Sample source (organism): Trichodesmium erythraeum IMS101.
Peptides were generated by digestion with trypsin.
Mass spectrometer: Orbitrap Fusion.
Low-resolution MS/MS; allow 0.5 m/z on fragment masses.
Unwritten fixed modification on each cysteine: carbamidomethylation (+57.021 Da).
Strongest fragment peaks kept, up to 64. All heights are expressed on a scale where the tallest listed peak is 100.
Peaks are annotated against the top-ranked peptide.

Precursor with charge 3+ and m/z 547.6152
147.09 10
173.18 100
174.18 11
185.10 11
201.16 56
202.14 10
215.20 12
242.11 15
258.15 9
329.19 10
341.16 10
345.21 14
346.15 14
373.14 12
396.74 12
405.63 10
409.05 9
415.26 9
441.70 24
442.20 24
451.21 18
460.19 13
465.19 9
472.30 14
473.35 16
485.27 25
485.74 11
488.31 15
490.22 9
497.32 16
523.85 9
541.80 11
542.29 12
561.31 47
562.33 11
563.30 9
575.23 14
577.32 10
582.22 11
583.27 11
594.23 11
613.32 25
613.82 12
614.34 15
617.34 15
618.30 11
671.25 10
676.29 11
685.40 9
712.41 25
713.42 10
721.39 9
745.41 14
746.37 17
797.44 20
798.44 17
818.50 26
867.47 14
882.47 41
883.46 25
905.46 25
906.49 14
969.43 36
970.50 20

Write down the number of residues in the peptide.
The peptide has 16 residues.

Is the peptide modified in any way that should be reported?
Yes. The peptide carries the following: oxidation on M14.

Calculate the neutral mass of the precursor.
Taking the proton mass 1.00728 off the m/z and then multiplying by 3 gives 1639.824 Da.

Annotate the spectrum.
{"147.09": "y1 +K", "561.31": "y5", "882.47": "y8 +PSH", "441.70": "y8 2+", "969.43": "y9 +S", "485.27": "y9 2+", "613.82": "y12 2+ +SGI", "671.25": "y13 2+ +D", "201.16": "b2 +SL", "415.26": "b4 +VD", "472.30": "b10 2+", "173.18": "a2", "562.33": "y5 isotope", "883.46": "y8 isotope", "970.50": "y9 isotope"}

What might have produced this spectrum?
SLVDSGISPSHPAM[Oxidation]VK
Estimated probability: 0.99

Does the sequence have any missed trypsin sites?
Missed cleavages: none.

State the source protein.
Squalene-hopene cyclase (Tery_0727, Q118B5), residues 318 to 333.